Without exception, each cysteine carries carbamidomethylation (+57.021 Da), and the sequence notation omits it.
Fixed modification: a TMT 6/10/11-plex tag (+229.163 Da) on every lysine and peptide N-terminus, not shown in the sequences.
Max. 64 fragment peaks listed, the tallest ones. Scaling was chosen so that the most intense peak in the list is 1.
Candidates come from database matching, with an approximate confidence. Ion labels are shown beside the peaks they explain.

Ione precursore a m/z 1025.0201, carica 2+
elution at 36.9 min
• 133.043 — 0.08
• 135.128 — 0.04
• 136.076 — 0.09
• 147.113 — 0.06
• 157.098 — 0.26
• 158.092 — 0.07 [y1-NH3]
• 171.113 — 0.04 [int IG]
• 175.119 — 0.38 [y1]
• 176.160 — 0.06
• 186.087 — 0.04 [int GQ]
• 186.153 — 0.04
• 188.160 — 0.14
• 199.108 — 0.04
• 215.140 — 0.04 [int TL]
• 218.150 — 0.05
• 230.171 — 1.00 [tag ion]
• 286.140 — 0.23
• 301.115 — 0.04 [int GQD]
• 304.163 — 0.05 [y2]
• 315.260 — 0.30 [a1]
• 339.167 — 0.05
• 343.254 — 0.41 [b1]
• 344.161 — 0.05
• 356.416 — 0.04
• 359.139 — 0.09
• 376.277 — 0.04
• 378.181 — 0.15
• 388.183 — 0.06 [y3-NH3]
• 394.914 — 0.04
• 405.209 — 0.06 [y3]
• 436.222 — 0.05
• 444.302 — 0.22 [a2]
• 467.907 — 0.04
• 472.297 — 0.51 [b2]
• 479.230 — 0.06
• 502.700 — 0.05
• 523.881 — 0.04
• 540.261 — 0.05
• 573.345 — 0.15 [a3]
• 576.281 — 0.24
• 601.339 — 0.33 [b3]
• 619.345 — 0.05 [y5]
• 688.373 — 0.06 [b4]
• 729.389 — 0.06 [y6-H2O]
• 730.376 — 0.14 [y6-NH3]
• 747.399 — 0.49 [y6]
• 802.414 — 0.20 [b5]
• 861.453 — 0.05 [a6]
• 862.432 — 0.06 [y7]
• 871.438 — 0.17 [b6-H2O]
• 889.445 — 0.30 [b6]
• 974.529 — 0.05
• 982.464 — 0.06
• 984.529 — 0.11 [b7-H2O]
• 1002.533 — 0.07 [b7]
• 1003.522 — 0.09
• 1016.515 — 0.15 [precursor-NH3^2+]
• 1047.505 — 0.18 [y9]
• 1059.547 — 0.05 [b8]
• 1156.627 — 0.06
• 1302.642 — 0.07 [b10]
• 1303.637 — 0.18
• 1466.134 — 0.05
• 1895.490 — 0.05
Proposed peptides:
* LEESNSIGQDQTLTER | very high
Modified residues: only the fixed ones
Elemental formula: C81[13C]4H142N23[15N]O34
Theoretical neutral mass: 2048.0225 Da
Mass error: +1.5 ppm
Matched intensity: 69%
Cleavages seen: 14 of 15
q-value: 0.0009
From protein: SRSF protein kinase 1 (Srpk1, O70551)
Protein positions: 330-345
Species: Mus musculus
Precursor neutral mass: 2048.026 Da
Order not shown by the fragments: T12-L13

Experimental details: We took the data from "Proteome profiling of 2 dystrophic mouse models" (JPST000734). Sample: Mus musculus. Experimental condition: strain: C57BL/6 background; material: tibialis anterior muscle; health: mixed: healthy and Duchenne muscular dystrophy models; time: 80 weeks of age; multiplexed genotypes: wild type, mdx, mdx52 (3 mice each); fraction: IEF fraction 12. The peptides result from digestion with trypsin. Instrument: Q Exactive (fragmentation by HCD).